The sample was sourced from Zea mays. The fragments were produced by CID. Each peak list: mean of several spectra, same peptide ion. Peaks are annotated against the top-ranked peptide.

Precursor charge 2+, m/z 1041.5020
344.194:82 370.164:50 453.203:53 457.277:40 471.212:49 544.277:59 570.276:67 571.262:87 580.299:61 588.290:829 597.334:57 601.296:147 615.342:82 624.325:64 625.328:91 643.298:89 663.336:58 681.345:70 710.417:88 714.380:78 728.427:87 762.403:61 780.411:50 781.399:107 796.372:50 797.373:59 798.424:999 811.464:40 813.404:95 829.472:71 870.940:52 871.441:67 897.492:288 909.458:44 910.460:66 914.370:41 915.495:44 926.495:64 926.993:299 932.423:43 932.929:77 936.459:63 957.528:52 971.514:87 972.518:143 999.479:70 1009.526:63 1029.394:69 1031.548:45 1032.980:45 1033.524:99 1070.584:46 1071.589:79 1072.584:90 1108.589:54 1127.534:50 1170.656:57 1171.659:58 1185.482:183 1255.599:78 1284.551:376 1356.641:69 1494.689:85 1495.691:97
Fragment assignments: y6+ = 588.290, y8+ = 798.424, y9+ = 897.492, b7+ = 914.370, b8+ = 1029.394, b10+ = 1185.482, b11+ = 1284.551, b13+ = 1494.689, b14++ = 796.372, b17++ = 932.423, y6-H2O+ = 570.276, y6-NH3+ = 571.262, y8-H2O+ = 780.411, y8-NH3+ = 781.399, precursor-NH3++ = 1032.980, int. PANS = 370.164, int. PANST = 471.212, int. PLPANS = 580.299, b17++ M+1 = 932.929, b13+ M+1 = 1495.691
Possible sequences: {"HYFGDFFDGVVPLPANSTV": "90%"}
PTMs: none | Formula: C99H136N22O28 | Monoisotopic mass: 2080.9894 Da | Order not shown by the fragments: H1-F7, G9-V10, P12-L13, A15-S17, T18-V19